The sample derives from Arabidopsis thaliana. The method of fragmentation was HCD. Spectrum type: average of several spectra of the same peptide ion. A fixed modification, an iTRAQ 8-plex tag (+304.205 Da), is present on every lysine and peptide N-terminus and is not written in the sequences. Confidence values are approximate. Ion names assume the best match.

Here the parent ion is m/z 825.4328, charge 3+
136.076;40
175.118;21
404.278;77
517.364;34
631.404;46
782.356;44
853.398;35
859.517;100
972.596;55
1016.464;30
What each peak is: y1+ (175.118); y8+ (782.356); y9+ (853.398); y10+ (1016.464); b1+ (404.278); b2+ (517.364); b3+ (631.404); b5+ (859.517); b6+ (972.596); imm(Y) (136.076)
Best match: VLNEVLLQNMYAGFAGSMGR [90%]
Modified residues: only the fixed ones; Elemental formula: C102[13C]7H176N29[15N]O31S2; Intensity explained: 100%; Backbone bonds with an ion: 9 of 19; Source protein: Lectin-like protein At3g16530 (At3g16530, Q9LK72); Protein positions: 238-257; Protein's organism: Arabidopsis thaliana; Residues whose order the peaks leave open: E4-V5, L7-M10, G13-G19